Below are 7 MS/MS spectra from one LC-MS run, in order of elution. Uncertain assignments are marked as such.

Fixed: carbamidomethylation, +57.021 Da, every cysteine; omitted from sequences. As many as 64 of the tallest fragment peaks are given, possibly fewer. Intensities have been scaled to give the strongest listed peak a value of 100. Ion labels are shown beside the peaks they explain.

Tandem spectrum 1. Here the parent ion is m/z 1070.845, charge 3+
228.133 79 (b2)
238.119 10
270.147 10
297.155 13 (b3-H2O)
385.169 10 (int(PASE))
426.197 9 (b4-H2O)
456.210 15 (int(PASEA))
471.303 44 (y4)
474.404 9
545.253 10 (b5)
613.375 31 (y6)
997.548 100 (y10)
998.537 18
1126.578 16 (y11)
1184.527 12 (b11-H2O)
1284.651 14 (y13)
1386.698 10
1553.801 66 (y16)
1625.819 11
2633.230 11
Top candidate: NLSETQNEQSAPASEAPATSAEPTGEAAPARK
ID confidence: good
Other candidates: none close
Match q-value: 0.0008
Observed mass: 3209.513 Da
Residues the ladder does not order: N1-L2, S3-T5, Q6-A16, P17-T19, S20-A21, P23-E26, P29-K32

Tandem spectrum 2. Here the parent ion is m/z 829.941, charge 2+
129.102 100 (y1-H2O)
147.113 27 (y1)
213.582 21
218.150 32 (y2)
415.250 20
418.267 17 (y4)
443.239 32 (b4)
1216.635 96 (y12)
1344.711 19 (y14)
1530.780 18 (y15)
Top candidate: KWGAPTITN(deam)DGVSIAK
ID confidence: fair
Other candidates: none close
Observed mass: 1657.867 Da

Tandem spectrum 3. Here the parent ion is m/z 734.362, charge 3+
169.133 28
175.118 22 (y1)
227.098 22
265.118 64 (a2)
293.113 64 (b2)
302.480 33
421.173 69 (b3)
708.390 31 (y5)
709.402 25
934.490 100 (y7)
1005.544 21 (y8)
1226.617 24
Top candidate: YEQVGTPVTGYAPEPWHLR isolated at M+1
ID confidence: fair
Other candidates: YEQ(deam)VGTPVTGYAPEPWHLR (speculative)
Deamidation and a 13C precursor both add about 1 Da.
Observed mass: 2200.064 Da (M+1 peak)

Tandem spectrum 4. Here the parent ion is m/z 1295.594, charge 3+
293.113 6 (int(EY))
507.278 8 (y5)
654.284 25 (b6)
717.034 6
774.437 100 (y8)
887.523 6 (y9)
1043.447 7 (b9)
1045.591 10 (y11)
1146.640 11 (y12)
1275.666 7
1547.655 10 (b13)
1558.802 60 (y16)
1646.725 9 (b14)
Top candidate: SHAKDDPEYDEFLVEEEYEPDAETSAIPAVGTTTK isolated at M+1
ID confidence: good
Other candidates: none close
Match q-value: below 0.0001
Observed mass: 3883.760 Da (M+1 peak)
Residues the ladder does not order: S1-D6, P7-Y9, D10-L13, E15-E19, P20-E23, S25-A26, P28-V30, G31-K35

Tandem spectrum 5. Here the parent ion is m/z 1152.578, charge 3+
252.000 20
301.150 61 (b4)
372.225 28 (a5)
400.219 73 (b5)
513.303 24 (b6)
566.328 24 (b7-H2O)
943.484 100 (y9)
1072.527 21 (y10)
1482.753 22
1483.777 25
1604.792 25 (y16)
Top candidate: TGAAVIALMEVDPANIHM(ox)YGAAAVEPLEGSDAVR isolated at M+1
ID confidence: speculative
Other candidates: TGAAVIALM(ox)EVDPANIHMYGAAAVEPLEGSDAVR isolated at M+1 (speculative)
Localization is not certain.
Observed mass: 3454.712 Da (M+1 peak)

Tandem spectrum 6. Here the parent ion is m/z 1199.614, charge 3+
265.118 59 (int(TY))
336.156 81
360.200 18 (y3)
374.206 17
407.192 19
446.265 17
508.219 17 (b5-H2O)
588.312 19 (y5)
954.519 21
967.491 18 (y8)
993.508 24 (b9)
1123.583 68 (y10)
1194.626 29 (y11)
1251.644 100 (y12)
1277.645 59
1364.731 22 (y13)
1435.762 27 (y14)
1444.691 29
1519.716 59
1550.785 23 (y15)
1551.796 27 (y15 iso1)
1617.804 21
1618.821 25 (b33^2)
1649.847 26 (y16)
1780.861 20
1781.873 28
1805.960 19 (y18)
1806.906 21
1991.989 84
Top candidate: GTYGFKPELPAASGTEALGVVDALGAGVEHLEVGQR isolated at M+1
ID confidence: good
Other candidates: none close
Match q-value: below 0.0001
Observed mass: 3595.820 Da (M+1 peak)
Residues the ladder does not order: G1-L9, P10-L18, G19-V20, G27-V28, E29-L31, E32-V33, G34-R36

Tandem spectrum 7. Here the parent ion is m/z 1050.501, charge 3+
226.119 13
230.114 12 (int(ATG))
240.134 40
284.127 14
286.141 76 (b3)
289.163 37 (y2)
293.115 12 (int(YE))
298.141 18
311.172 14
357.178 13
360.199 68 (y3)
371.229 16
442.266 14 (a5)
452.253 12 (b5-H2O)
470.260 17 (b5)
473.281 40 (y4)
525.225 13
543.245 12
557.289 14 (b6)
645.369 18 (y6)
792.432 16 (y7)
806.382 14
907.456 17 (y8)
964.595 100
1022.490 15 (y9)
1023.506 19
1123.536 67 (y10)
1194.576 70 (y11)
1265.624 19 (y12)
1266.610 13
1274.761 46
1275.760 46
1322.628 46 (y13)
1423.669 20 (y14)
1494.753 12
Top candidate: GDLLASPDATASYVYEATGAATDDFTALANR isolated at M+2
ID confidence: firm
Other candidates: none close
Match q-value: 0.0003
Observed mass: 3148.481 Da (M+2 peak)
Residues the ladder does not order: G1-L3, L4-A5, P7-A17, T26-A27, N30-R31

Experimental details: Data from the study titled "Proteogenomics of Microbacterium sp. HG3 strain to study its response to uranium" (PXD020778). Biological source: Microbacterium sp. Conditions of this sample: strain: HG3. Enzymatic digestion was performed using trypsin. Instrument for these spectra: Q Exactive HF.